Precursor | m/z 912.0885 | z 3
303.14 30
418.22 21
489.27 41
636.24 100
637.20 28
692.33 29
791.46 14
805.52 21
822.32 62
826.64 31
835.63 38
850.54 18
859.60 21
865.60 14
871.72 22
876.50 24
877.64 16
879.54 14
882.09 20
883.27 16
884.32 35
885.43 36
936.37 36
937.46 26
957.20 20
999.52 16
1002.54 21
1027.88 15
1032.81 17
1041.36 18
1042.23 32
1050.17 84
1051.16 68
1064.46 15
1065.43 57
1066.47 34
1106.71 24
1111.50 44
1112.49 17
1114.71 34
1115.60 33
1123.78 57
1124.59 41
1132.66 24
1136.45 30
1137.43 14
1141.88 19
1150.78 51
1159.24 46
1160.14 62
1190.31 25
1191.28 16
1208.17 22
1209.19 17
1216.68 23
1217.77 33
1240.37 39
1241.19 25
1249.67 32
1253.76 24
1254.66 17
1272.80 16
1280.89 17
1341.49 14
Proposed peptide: THVFDNAVNITEEQAENWFADQR, 0.99
Mods: none
Elemental formula: C119H172N34O41
Error: +0.6 ppm
Intensity explained: 45%
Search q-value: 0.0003
From protein: WW domain-containing protein (TCDM_04339, V5BQZ1)
Location: 1219-1241
Taxon: Trypanosoma cruzi
Order not shown by the fragments: T1-V8, N9-I10, T11-E12, E13-Q14
Annotated peaks: 636.24 (y5) | 1050.17 (b18++) | 822.32 (y6) | 1123.78 (b19++) | 1065.43 (y8) | 1159.24 (b20++) | 1111.50 (b10) | 489.27 (y4) | 835.63 (b15++) | 936.37 (y7) | 884.32 (b8) | 1066.47 (y8 iso1) | 1136.45 (y9) | 303.14 (y2) | 637.20 (y5 iso1) | 937.46 (y7 iso1) | 1216.68 (b21++) | 418.22 (y3) | 957.20 (b17++) | 1112.49 (b10 iso1) | 1280.89 (b22++) | 1137.43 (y9 iso1) | 1341.49 (b12)

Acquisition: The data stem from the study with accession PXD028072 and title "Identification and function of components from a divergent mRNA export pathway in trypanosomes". Sampled organism(s): Trypanosoma cruzi Dm28c. Sample details: strain: Dm28c; treatment: pull-down bait TcSub2. Proteolysis: trypsin. These spectra were measured on LTQ Orbitrap XL ETD. Expect fragment mass errors of up to 0.5 m/z.